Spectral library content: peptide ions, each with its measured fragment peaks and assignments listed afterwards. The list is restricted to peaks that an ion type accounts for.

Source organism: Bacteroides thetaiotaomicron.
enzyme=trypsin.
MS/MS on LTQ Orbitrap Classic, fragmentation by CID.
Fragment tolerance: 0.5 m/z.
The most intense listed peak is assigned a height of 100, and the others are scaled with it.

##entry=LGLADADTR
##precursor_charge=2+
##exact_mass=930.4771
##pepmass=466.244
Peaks
175.2 / 5 y1+
276.3 / 94 y2+
284.1 / 12 b3+
355.2 / 16 b4+
381.3 / 36 y7++
391.2 / 17 y3+
577.4 / 100 y5+
648.5 / 96 y6+
656.4 / 45 b7+
761.5 / 23 y7+
818.5 / 18 y8+
Match probability: 99%

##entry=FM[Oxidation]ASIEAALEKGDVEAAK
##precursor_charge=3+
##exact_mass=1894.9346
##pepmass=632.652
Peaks
295.1 / 4 b2+
601.4 / 3 y12++
614.3 / 2 y6-H2O+
623.9 / 4 b12-H2O++
665.9 / 5 y13++
689.4 / 3 y7+
722.6 / 6 y14++
766.2 / 19 y15++
801.8 / 100 y16++
Match probability: 99%

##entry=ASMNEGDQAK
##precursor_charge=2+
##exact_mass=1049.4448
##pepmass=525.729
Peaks
218.2 / 6 y2+
272.2 / 5 b3-H2O+
346.3 / 9 y3+
404.2 / 5 b4+
446.9 / 76 y8++
461.3 / 11 y4+
481.5 / 8 y9-H2O++
490.4 / 19 y9++
515.3 / 5 b5-H2O+
516.7 / 100 prec-H2O++
518.4 / 58 y5+
519.4 / 3 y5+ isotope
647.4 / 25 y6+
688.3 / 3 b7-NH3+
705.3 / 6 b7+
761.4 / 55 y7+
762.4 / 5 y7+ isotope
816.4 / 5 b8-NH3+
833.4 / 3 b8+
886.3 / 3 b9-H2O+
887.4 / 8 b9-NH3+
892.4 / 20 y8+
904.3 / 8 b9+
Match probability: 99%

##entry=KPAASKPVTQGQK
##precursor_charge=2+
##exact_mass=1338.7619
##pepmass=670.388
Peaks
226.2 / 1 b2+
279.2 / 4 b3-H2O+
332.3 / 2 y3+
368.4 / 2 b4+
455.4 / 5 b5+
460.3 / 1 y4+
558.1 / 5 y11++
561.4 / 3 y5+
565.5 / 2 b6-H2O+
583.5 / 7 b6+
584.4 / 2 b6+ isotope
597.7 / 13 b12++ or y12-H2O++
606.6 / 47 y12++
652.5 / 7 a7+
661.8 / 100 prec-H2O++
757.5 / 20 y7+
758.5 / 6 y7+ isotope
779.6 / 2 b8+
885.6 / 3 y8+
972.6 / 6 y9+
973.6 / 2 y9+ isotope
1043.6 / 6 y10+
1044.7 / 3 y10+ isotope
1065.6 / 1 b11+
1114.6 / 6 y11+
1115.8 / 2 y11+ isotope
Match probability: 99%

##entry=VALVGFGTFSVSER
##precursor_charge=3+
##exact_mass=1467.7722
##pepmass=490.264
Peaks
245.7 / 23 y4++
362.8 / 22 y6++
383.3 / 25 b4+
391.2 / 100 y3+
441.8 / 27 y8++
481.5 / 49 b10-H2O++
530.8 / 64 b11-H2O++
540.0 / 42 b11++
544.0 / 26 y10++
577.4 / 57 y5+
578.4 / 25 y5+ isotope
587.3 / 54 b6+
724.5 / 18 y6+
Match probability: 99%